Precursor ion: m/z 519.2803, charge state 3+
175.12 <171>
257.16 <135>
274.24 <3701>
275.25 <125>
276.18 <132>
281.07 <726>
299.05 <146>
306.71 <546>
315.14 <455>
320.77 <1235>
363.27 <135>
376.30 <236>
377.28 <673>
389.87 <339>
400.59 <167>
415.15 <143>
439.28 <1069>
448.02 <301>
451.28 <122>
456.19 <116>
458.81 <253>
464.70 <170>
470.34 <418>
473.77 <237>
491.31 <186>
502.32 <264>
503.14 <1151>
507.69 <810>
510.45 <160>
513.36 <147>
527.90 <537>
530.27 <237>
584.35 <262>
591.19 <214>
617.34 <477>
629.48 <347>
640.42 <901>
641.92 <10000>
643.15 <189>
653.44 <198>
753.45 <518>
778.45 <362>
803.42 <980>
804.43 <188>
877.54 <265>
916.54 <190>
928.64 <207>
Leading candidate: [TMT6plex]-C[Carbamidomethyl]LHIWDLDVR
Estimated confidence: 0.99
Modifications: a TMT 6/10/11-plex tag on the N-terminus and carbamidomethylation on C1
Precursor error: +0.7 ppm
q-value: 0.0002
Source protein: Protein O-linked-mannose beta-1,2-N-acetylglucosaminyltransferase 1 (POMGNT1, Q8WZA1)
Protein positions: 596-605
Precursor neutral mass: 1554.819 Da
Peaks accounted for:
175.12 <171> none
257.16 <135> none
274.24 <3701> y2
275.25 <125> none
276.18 <132> none
281.07 <726> none
299.05 <146> none
306.71 <546> none
315.14 <455> none
320.77 <1235> b3 2+
363.27 <135> none
376.30 <236> none
377.28 <673> b4 2+
389.87 <339> none
400.59 <167> none
415.15 <143> none
439.28 <1069> none
448.02 <301> none
451.28 <122> none
456.19 <116> none
458.81 <253> y7 2+
464.70 <170> none
470.34 <418> b5 2+
473.77 <237> none
491.31 <186> none
502.32 <264> y4
503.14 <1151> b2
507.69 <810> none
510.45 <160> none
513.36 <147> none
527.90 <537> none
530.27 <237> none
584.35 <262> none
591.19 <214> none
617.34 <477> y5
629.48 <347> none
640.42 <901> b3
641.92 <10000> b8 2+
643.15 <189> none
653.44 <198> none
753.45 <518> b4
778.45 <362> none
803.42 <980> y6
804.43 <188> y6 M+1
877.54 <265> none
916.54 <190> y7
928.64 <207> none

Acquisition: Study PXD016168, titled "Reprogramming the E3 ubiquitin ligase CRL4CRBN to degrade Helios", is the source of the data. Species: Homo sapiens. The sample: run type: fraction series; strain: Jurkat; material: cells; health: T-cell acute lymphoblastic leukemia cell line; time: 4 hours; tmt channels: vehicle (DMSO) x3, ALV1 1 µM, ALV2 1 µM; fraction: 9. For digestion, trypsin was used. The mass spectrometer used was Orbitrap Fusion Lumos, with CID as the fragmentation method. Fragment m/z values are accurate only to about 0.5.